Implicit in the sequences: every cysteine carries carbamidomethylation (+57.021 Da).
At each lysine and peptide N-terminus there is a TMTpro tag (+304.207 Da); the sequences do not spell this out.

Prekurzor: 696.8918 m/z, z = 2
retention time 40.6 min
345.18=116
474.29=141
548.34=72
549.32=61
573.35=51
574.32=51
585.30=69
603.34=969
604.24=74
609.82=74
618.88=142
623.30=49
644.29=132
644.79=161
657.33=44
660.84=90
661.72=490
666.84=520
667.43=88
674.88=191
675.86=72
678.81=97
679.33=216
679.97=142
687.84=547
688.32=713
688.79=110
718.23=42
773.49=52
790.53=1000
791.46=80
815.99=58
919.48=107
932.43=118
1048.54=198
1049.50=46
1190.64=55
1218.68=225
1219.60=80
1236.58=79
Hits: {"RLTDEEVAR": "99%"}
Modified residues: only the fixed ones
Molecular formula: C52[13C]7H102N16[15N]2O20
Calculated mass: 1391.7693 Da
Bonds covered: 6 of 8
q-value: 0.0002
Protein: Putative secreted protein (KY5_1276c, A0A291Q495)
Neutral mass: 1391.769 Da
Order taken from the database: L2-T3, V7-A8
Fragment ions:
ion	m/z
y3	345.18
y4	474.29
y5-H2O	585.30
y5	603.34
y5 M+1	604.24
b8++	609.82
b3-H2O	657.33
precursor-H2O++	687.84
y6	718.23
b4-NH3	773.49
b4	790.53
b4 M+1	791.46
b5	919.48
y8	932.43
b6	1048.54
b6 M+1	1049.50
a8	1190.64
b8	1218.68
b8 M+1	1219.60

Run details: The specimen is from Streptomyces formicae. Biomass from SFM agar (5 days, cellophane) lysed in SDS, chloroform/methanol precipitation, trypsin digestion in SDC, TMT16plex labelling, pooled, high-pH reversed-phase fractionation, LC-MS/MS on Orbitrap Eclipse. Experimental condition: material: whole-cell biomass; medium: SFM agar; time: 5 days growth. The protease used was trypsin. Instrument: Orbitrap Eclipse; fragmentation: CID. The fragment scans are low resolution (about ±0.5 m/z).